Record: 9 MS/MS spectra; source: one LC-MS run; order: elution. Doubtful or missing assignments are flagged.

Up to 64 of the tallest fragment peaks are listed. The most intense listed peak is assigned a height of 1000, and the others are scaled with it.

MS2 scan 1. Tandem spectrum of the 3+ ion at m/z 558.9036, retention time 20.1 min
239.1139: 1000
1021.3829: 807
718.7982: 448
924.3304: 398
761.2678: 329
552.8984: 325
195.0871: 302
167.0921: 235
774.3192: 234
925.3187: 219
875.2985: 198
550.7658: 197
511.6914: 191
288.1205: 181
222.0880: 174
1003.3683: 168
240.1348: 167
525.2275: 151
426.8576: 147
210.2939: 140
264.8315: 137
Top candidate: THTGEKPYHC(+57.02)LDC(+57.02)G (90%)
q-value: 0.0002; Protein: Transcriptional repressor RHIT (ZNF205, O95201); Precursor neutral mass: 1673.689 Da
Interpreted peaks: 761.2678 = y6 | 924.3304 = y7 | 1021.3829 = y8 | 718.7982 = y12^2 | 239.1139 = b2 | 1003.3683 = y8-H2O | 552.8984 = parent-H2O^3 | 288.1205 = internal-TGE

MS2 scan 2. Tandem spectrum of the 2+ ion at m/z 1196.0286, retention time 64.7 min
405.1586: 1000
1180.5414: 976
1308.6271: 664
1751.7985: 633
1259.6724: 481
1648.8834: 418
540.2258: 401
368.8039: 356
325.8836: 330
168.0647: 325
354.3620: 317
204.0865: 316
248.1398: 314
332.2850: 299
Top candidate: C(+57.02)PFYAAEQDKGALEGSSC(+57.02)PFR isolated at M+1 (60%)
Precursor neutral mass: 2390.043 Da (M+1 peak)
Interpreted peaks: 1180.5414 = y11 | 1308.6271 = y12 | 1751.7985 = y16 | 405.1586 = b3

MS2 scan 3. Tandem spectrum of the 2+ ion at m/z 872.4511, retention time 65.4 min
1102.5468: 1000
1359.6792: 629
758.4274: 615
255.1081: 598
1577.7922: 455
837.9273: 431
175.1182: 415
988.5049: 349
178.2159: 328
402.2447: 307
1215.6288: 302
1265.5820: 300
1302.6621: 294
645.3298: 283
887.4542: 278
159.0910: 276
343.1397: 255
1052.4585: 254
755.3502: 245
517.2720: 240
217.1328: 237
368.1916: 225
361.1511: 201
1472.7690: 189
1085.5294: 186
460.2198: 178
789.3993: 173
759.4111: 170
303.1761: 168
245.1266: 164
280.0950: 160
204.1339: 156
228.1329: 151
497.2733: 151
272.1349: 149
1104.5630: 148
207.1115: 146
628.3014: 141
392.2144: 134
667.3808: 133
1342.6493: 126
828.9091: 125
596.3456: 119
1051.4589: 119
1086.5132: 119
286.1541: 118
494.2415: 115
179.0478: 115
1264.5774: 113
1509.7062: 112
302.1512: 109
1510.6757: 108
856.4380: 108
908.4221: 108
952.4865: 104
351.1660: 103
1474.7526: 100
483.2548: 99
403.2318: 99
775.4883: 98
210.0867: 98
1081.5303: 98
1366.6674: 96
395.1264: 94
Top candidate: R(+0.98)NLGSINTELQDVQR (99%)
Protein: Vesicle-trafficking protein SEC22b (SEC22B, O75396); Precursor neutral mass: 1742.888 Da
Interpreted peaks: 175.1182 = y1 | 303.1761 = y2 | 402.2447 = y3 | 517.2720 = y4 | 645.3298 = y5 | 887.4542 = y7 | 988.5049 = y8 | 1102.5468 = y9 | 1215.6288 = y10 | 1302.6621 = y11 | 1359.6792 = y12 | 1472.7690 = y13 | 272.1349 = b2 | 1342.6493 = b12 | 286.1541 = y2-NH3 | 628.3014 = y5-NH3 | 1085.5294 = y9-NH3 | 255.1081 = b2-NH3 | 368.1916 = b3-NH3 | 228.1329 = internal-NL

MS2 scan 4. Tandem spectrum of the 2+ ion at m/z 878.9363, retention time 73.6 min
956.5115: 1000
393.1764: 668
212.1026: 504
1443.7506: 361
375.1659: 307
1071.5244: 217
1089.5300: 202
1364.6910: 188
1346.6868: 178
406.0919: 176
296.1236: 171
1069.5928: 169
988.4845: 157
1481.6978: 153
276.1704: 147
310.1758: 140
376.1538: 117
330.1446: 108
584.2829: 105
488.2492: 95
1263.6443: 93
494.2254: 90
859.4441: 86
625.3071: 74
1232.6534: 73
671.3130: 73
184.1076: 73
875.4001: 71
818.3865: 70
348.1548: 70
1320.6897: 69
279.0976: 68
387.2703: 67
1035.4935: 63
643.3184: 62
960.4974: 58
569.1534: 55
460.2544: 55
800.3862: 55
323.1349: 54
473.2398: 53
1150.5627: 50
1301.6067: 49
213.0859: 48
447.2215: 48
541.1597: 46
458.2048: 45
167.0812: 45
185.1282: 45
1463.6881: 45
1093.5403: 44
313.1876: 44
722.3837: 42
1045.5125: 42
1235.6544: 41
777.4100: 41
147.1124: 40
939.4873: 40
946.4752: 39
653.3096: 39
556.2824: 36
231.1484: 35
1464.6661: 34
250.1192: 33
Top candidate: FKPSYVHSFGLTPNY (99%)
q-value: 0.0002; Protein: Retinoid isomerohydrolase (RPE65, Q16518); Precursor neutral mass: 1755.858 Da
Interpreted peaks: 296.1236 = y2 | 393.1764 = y3 | 494.2254 = y4 | 1035.4935 = y9 | 1481.6978 = y13 | 276.1704 = b2 | 460.2544 = b4 | 722.3837 = b6 | 859.4441 = b7 | 946.4752 = b8 | 1093.5403 = b9 | 1150.5627 = b10 | 1263.6443 = b11 | 1364.6910 = b12 | 279.0976 = y2-NH3 | 375.1659 = y3-H2O | 376.1538 = y3-NH3 | 1463.6881 = y13-H2O | 1464.6661 = y13-NH3 | 1346.6868 = b12-H2O | 1443.7506 = b13-H2O | 1235.6544 = a11 | 313.1876 = internal-KPS | 330.1446 = internal-PSY-H2O | 348.1548 = internal-PSY | 447.2215 = internal-PSYV | 584.2829 = internal-PSYVH | 671.3130 = internal-PSYVHS

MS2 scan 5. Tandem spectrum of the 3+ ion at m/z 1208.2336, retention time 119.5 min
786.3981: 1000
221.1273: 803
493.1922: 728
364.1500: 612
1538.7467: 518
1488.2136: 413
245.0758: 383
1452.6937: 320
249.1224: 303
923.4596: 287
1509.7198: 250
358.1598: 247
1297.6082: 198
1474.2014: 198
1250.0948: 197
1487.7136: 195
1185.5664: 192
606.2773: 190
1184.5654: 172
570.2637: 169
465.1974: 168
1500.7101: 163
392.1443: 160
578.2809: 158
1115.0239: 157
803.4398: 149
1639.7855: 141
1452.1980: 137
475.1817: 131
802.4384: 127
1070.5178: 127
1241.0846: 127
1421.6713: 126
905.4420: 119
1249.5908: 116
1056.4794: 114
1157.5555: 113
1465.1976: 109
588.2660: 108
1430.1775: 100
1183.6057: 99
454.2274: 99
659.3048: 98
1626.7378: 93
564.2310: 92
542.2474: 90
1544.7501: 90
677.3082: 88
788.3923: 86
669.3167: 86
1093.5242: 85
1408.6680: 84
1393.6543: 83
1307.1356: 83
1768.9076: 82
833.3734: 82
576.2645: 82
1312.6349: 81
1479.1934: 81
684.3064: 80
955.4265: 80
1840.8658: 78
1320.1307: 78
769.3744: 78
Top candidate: TFDEIASGFR(+0.98)QGGASQSDKTPEELFHPLGADSQV (95%)
Protein: Solute carrier family 2, facilitated glucose transporter member 1 (SLC2A1, P11166); Precursor neutral mass: 3621.679 Da
Interpreted peaks: 576.2645 = y6 | 786.3981 = y8 | 923.4596 = y9 | 1070.5178 = y10 | 1183.6057 = y11 | 1312.6349 = y12 | 1538.7467 = y14 | 1639.7855 = y15 | 1185.5664 = y23^2 | 1249.5908 = y24^2 | 1430.1775 = y27^2 | 249.1224 = b2 | 364.1500 = b3 | 493.1922 = b4 | 606.2773 = b5 | 677.3082 = b6 | 684.3064 = b13^2 | 769.3744 = y8-NH3 | 905.4420 = y9-H2O | 1241.0846 = y24-NH3^2 | 1421.6713 = y27-NH3^2 | 1465.1976 = y28-NH3^2 | 1500.7101 = y29-NH3^2 | 475.1817 = b4-H2O | 588.2660 = b5-H2O | 659.3048 = b6-H2O | 221.1273 = a2 | 465.1974 = a4 | 578.2809 = a5 | 245.0758 = internal-DE | 358.1598 = internal-DEI | 392.1443 = internal-FDE | 454.2274 = internal-PLGAD | 1250.0948 = y24^2 13C

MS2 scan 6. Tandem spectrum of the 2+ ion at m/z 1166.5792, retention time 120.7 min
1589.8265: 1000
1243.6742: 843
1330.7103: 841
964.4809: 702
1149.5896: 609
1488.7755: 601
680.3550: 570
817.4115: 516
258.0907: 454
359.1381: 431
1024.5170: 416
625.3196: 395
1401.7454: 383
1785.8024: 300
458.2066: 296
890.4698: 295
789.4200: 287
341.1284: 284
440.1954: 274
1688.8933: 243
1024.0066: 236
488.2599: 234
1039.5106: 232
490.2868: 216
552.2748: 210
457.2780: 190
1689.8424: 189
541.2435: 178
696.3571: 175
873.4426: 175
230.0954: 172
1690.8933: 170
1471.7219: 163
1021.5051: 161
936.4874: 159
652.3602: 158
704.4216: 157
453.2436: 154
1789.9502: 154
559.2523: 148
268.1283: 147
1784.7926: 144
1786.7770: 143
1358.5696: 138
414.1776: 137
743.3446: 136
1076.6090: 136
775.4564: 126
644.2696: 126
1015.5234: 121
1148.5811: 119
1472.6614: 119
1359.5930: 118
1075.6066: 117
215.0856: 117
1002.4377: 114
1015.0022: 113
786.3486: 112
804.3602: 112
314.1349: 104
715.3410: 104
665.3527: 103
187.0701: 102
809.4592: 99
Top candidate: GEVPC(+57.02)TVTSASPLEEATLSE(+14.02)LK (85%)
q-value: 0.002; Protein: ATP synthase peripheral stalk subunit OSCP, mitochondrial (ATP5PO, P48047); Precursor neutral mass: 2331.144 Da
Interpreted peaks: 490.2868 = y4 | 704.4216 = y6 | 775.4564 = y7 | 1243.6742 = y11 | 1330.7103 = y12 | 1401.7454 = y13 | 1488.7755 = y14 | 1589.8265 = y15 | 1688.8933 = y16 | 1789.9502 = y17 | 1024.0066 = y19^2 | 187.0701 = b2 | 644.2696 = b6 | 743.3446 = b7 | 1015.5234 = y9-H2O | 1015.0022 = y19-H2O^2 | 268.1283 = b3-H2O | 715.3410 = a7 | 341.1284 = internal-PC(+57.02)T-H2O | 359.1381 = internal-PC(+57.02)T | 458.2066 = internal-VPC(+57.02)T | 559.2523 = internal-PC(+57.02)TVT | 1024.5170 = y19^2 13C

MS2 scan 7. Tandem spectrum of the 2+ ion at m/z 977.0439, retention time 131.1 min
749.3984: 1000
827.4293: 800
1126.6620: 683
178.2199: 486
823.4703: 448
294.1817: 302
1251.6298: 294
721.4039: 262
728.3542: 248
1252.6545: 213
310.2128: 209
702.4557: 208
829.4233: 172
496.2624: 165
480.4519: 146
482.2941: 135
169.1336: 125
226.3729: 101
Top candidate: PPSVFAEVPQAQPVLVFK (60%)
Precursor neutral mass: 1952.073 Da
Interpreted peaks: 294.1817 = y2 | 702.4557 = y6 | 1126.6620 = y10 | 728.3542 = b7 | 827.4293 = b8 | 1251.6298 = b12 | 310.2128 = internal-PVL

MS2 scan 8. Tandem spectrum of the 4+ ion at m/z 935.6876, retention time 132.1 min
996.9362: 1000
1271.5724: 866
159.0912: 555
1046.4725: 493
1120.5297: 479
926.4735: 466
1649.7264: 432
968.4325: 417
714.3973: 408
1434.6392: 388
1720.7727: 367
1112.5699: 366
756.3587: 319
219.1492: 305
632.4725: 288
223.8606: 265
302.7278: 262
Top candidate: LTKEEILENWNMFVGSQATNYGEDLTKN(+0.98)HDEL (80%)
Precursor neutral mass: 3738.721 Da
Interpreted peaks: 756.3587 = y6 | 1271.5724 = y11 | 1434.6392 = y12 | 1649.7264 = y14 | 1720.7727 = y15 | 968.4325 = y17^2 | 996.9362 = y18^2 | 1046.4725 = y19^2 | 714.3973 = b6 | 159.0912 = immonium W

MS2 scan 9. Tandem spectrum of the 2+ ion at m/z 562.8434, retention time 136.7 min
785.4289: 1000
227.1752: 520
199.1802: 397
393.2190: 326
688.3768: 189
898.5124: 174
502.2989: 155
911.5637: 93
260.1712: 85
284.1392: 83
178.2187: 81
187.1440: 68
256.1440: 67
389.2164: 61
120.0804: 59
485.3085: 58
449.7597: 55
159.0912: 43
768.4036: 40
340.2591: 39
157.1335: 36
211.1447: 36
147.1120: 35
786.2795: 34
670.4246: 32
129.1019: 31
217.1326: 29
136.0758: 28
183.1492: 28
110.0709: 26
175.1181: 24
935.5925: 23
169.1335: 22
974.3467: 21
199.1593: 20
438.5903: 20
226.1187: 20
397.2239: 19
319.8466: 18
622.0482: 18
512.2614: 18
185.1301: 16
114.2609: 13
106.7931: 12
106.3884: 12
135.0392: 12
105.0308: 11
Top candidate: LLLPWLE(+14.02)AR (45%); else LLLPWLEAR(+14.02) (30%)
Precursor neutral mass: 1123.672 Da
Interpreted peaks under the best match: 175.1181 = y1 | 389.2164 = y3 | 502.2989 = y4 | 688.3768 = y5 | 785.4289 = y6 | 393.2190 = y6^2 | 898.5124 = y7 | 449.7597 = y7^2 | 227.1752 = b2 | 340.2591 = b3 | 768.4036 = y6-NH3 | 199.1802 = a2 | 183.1492 = internal-LP-CO | 211.1447 = internal-LP | 256.1440 = internal-PW-CO | 284.1392 = internal-PW | 397.2239 = internal-LPW | 159.0912 = immonium W

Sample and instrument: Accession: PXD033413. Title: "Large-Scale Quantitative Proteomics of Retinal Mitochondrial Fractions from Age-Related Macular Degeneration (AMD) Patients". The sample was taken from Homo sapiens. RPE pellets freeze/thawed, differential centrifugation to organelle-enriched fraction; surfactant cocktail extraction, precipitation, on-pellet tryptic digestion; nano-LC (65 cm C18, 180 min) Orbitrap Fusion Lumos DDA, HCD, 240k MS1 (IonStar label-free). Recorded for this sample: material: retinal pigment epithelium, organelle-enriched fraction; clinical group: early AMD (Minnesota Grading System stage 2). Proteins were subjected to digestion with trypsin. Recorded on Orbitrap Fusion Lumos.